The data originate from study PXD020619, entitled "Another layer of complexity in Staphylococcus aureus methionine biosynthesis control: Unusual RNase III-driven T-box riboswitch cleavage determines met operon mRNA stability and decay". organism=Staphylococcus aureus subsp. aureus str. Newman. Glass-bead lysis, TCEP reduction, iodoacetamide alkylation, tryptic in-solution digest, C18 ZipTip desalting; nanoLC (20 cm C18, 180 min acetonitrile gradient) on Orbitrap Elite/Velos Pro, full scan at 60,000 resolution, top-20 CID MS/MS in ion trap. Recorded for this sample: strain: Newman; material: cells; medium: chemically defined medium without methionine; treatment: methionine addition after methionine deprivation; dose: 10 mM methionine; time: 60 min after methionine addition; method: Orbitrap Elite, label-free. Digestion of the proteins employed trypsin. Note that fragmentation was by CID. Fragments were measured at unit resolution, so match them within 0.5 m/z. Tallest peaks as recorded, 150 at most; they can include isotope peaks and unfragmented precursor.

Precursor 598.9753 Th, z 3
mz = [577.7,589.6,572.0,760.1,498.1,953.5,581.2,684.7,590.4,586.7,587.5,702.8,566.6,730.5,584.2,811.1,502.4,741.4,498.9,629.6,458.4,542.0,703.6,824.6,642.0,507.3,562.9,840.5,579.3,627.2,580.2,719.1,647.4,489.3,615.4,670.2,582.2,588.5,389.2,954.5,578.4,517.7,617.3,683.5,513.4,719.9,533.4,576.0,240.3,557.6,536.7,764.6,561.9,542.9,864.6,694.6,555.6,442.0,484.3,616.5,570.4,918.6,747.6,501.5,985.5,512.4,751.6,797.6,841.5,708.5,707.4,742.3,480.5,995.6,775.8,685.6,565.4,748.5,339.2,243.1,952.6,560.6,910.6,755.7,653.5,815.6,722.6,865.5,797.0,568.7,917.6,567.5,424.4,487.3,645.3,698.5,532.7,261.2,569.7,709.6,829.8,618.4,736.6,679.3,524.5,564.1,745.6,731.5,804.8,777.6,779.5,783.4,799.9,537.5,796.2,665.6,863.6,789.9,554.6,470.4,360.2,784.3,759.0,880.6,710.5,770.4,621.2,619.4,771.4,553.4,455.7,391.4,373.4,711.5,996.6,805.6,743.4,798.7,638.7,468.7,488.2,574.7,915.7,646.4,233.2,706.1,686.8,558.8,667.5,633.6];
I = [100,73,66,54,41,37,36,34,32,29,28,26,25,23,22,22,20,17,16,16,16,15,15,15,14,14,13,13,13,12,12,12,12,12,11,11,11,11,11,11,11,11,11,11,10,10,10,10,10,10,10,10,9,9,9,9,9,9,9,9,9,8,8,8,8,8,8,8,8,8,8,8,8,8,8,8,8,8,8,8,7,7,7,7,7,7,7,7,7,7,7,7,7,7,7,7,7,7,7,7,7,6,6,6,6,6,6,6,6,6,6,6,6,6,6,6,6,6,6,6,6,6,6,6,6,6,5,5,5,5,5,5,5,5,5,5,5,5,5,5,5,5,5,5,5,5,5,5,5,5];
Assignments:
mz,ion
389.2,y3
458.4,y7++
502.4,y4
533.4,b8++
572.0,y9++
615.4,y5
629.6,y10++
647.4,b10++
730.5,y6
731.5,y6 iso1
760.1,y12++
811.1,b13++
824.6,y13++
Putative peptide: M[Oxidation]ENFDKVK[Carbamidomethyl]DIIVDR [45%]; else M[Oxidation]ENFDK[Carbamidomethyl]VKDIIVDR [40%]; else something unlisted [15%]
Protein: Acyl carrier protein (acpP, A6QGD2) | Protein positions: 1-14 | Measured neutral mass: 1793.904 Da